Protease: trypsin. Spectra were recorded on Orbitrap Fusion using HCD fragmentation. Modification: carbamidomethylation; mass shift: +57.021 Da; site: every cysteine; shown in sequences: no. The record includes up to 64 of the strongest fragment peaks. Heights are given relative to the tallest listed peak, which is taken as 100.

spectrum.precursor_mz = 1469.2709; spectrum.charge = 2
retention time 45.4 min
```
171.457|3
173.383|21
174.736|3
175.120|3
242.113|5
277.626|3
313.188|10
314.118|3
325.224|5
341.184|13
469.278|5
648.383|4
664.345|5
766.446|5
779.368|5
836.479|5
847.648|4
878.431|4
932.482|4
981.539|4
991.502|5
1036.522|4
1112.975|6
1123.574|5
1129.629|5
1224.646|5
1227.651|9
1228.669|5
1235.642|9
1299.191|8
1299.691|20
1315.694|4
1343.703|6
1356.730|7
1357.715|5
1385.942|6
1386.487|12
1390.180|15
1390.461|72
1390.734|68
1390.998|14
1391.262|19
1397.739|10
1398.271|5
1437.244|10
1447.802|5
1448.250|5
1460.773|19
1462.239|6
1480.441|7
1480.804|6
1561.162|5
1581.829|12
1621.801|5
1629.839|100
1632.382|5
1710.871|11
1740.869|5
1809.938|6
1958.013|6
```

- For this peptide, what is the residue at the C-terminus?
  Arginine (R)

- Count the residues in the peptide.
  27 residues in total.

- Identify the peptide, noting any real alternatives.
  SGPVKPSLSQFVELPFTSTSAEFNVLR (very high, 99%)

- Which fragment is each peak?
  y1+ at 175.120; y5+ at 648.383; y10+ at 1123.574; y14+ at 1581.829; y15+ at 1710.871; y16+ at 1809.938; y23++ at 1299.191; b3+ at 242.113; b4+ at 341.184; b5+ at 469.278; b8+ at 766.446; b10+ at 981.539; b13+ at 1356.730; a4+ at 313.188; precursor-NH3++ at 1460.773; y23++ isotope at 1299.691

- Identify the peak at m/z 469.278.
  m/z 469.278 is due to b5+, that is, the first 5 residues (SGPVK), charge 1+.

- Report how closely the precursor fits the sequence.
  A theoretical m/z of 1469.2715 puts the error at -0.4 ppm.